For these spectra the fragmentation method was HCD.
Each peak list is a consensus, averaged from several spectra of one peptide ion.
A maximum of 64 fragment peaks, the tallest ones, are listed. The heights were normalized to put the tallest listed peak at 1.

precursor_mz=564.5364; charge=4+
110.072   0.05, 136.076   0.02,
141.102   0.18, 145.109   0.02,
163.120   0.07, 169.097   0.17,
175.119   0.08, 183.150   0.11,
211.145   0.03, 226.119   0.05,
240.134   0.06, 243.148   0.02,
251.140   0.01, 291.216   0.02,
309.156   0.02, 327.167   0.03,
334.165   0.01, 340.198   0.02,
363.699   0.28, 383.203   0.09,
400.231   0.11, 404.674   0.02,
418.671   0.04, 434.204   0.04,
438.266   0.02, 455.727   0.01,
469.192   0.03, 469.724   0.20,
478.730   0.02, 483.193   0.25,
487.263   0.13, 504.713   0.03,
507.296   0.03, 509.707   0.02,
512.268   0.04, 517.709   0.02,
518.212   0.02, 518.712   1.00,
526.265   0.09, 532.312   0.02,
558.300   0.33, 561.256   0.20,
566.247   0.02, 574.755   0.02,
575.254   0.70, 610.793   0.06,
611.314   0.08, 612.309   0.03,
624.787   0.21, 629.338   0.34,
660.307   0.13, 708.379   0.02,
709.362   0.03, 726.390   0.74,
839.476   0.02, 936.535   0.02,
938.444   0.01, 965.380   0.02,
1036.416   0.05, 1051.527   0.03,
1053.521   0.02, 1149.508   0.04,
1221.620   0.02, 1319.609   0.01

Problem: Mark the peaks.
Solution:
175.119  y1
400.231  y3
487.263  y4
558.300  y5
629.338  y6
726.390  y7
363.699  y7++
839.476  y8
936.535  y9
438.266  b2
418.671  b5++
965.380  b6
483.193  b6++
1036.416  b7
518.712  b7++
1149.508  b8
575.254  b8++
624.787  b9++
1319.609  b10
660.307  b10++
383.203  y3-NH3
612.309  y6-NH3
708.379  y7-H2O
709.362  y7-NH3
507.296  b3-H3PO4
334.165  b4-H3PO4++
434.204  b6-H3PO4++
938.444  b7-H3PO4
469.724  b7-H3PO4++
509.707  b7-H2O++
1051.527  b8-H3PO4
526.265  b8-H3PO4++
566.247  b8-H2O++
1221.620  b10-H3PO4
141.102  int AP-CO
169.097  int AP
183.150  int PL-CO
211.145  int PL
226.119  int PQ
240.134  int PAA
327.167  int PAAS
110.072  immonium H
145.109  tag ion

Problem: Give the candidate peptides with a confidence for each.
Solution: (itraq4)-RHS(ph)C(cam)AEALVAPLPAASPQR
Match probability: 99%
Next best: none in contention

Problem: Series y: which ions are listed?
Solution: y1, y3, y4, y5, y6, y7, y8 and y9.

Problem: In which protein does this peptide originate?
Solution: Nuclear factor of activated T-cells, cytoplasmic 2 (Nfatc2, Q60591), residues 255 to 273.